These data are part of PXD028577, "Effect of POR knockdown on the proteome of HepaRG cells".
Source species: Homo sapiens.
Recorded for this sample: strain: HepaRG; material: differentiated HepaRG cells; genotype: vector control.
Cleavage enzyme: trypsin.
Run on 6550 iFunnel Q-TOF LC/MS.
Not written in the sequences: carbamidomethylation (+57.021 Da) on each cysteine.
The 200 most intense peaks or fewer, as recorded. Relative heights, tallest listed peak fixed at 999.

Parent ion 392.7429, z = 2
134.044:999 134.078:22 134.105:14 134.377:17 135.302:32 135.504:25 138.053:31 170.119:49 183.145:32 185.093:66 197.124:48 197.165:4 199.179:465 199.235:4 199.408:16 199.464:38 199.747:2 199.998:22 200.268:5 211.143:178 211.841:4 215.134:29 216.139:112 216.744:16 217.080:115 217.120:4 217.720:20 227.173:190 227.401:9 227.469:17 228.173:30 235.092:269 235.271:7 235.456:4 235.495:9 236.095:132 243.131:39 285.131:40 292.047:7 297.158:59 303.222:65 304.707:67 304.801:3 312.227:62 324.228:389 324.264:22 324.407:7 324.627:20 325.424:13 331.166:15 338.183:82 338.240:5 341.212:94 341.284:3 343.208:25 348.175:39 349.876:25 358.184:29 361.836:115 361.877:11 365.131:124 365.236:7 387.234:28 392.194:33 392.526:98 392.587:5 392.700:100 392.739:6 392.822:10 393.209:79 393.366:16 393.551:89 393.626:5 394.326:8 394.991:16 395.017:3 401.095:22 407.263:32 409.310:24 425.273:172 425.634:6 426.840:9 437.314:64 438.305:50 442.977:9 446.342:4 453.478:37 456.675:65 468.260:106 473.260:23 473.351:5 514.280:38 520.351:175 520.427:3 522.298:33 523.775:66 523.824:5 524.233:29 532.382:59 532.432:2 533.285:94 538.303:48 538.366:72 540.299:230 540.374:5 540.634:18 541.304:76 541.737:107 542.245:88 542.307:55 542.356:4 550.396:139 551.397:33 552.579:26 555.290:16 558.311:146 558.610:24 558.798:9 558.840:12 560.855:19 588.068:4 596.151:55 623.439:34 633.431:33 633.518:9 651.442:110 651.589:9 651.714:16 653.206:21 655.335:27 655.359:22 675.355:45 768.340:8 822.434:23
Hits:
#1 IIPLLTD (good)
Formula: C37H65N7O11 | Calculated mass: 783.4742 Da | Neutral mass: 783.471 Da | Specificity: one end was not made by the enzyme | Order not fixed by the main ion series: none
Annotation: 134.04 -> y1; 199.18 -> a2; 324.23 -> b3; 235.09 -> y2; 540.30 -> y5-H2O; 227.17 -> b2; 211.14 -> internal IP; 425.27 -> internal PLLT; 558.31 -> y5; 550.40 -> b5; 217.08 -> y2-H2O; 651.44 -> b6; 541.30 -> y5-H2O M+1; 437.31 -> b4; 532.38 -> b5-H2O; 542.31 -> y5-H2O M+2; 348.18 -> y3; 633.43 -> b6-H2O; 551.40 -> b5 M+1